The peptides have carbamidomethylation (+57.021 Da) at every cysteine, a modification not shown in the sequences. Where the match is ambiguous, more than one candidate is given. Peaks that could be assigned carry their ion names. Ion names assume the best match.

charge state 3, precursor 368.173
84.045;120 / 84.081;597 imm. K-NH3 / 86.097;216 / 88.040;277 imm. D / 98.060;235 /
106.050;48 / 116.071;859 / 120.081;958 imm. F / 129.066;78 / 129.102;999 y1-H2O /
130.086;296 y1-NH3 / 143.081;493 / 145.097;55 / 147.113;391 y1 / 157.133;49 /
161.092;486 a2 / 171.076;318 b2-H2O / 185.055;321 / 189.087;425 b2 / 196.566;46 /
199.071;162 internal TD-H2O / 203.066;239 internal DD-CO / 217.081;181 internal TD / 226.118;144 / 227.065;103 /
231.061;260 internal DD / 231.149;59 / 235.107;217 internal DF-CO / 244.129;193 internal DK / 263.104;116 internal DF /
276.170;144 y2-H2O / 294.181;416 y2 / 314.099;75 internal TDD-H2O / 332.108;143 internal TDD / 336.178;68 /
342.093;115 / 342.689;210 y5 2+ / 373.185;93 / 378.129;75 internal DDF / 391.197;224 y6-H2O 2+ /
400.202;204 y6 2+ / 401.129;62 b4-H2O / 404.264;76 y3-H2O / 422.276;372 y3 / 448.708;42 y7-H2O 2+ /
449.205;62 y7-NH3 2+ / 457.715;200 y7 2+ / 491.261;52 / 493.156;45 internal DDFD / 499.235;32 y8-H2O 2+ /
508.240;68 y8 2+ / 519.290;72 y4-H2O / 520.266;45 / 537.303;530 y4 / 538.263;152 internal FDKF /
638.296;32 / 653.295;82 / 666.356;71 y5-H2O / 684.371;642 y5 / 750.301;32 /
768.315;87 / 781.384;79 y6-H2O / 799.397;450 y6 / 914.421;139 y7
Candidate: STDDFDKFK - near certain, 99%
Modifications: none | Monoisotopic mass: 1101.4979 Da | Explained intensity: 76% | Bonds covered: 8 of 8 | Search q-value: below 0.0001 | Residues whose order the peaks leave open: none

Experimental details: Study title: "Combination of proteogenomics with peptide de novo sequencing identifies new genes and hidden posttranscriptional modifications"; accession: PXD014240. Derived from Sordaria macrospora. Proteogenomics study refining the genome annotation of the model fungus Sordaria macrospora by combining database searches, six-frame translation and de novo peptide sequencing. Wild-type mycelium was grown in different media (BMM, CM, SWG) and for different times (2 to 7 days) to cover developmental and physiological states, including detection of A-to-I RNA editing events. The peptides come from proteins digested with trypsin.